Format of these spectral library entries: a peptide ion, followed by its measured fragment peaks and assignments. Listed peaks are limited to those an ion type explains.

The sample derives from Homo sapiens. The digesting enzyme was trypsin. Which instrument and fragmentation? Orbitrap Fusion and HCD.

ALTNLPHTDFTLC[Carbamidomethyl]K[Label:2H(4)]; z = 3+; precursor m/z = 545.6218
-----
120.081 8 = imm(F)
133.043 9 = imm(C(cam))
133.128 10 = y1-H2O
134.111 5 = y1-NH3
151.138 9 = y1
157.134 100 = a2
185.129 25 = b2
197.127 6 = internal LT-H2O
207.124 6 = internal PH-CO
215.139 17 = internal LT
216.098 53 = internal TN
235.119 24 = internal PH
311.169 32 = y2
329.183 12 = internal LTN
424.257 9 = y3
504.251 14 = y8-H2O²⁺
513.252 19 = y8²⁺
525.303 9 = y4
552.777 24 = y9-H2O²⁺
561.781 60 = y9²⁺
609.311 5 = y10-H2O²⁺
609.816 5 = y10-NH3²⁺
618.326 8 = y10²⁺
672.368 14 = y5
717.366 11 = y12-NH3²⁺
725.870 24 = y12²⁺
787.401 9 = y6
848.459 19 = b8
870.441 7 = y7-H2O
888.444 37 = y7
1025.497 14 = y8
1104.539 13 = y9-H2O
1122.557 74 = y9
-----
Probability: 0.99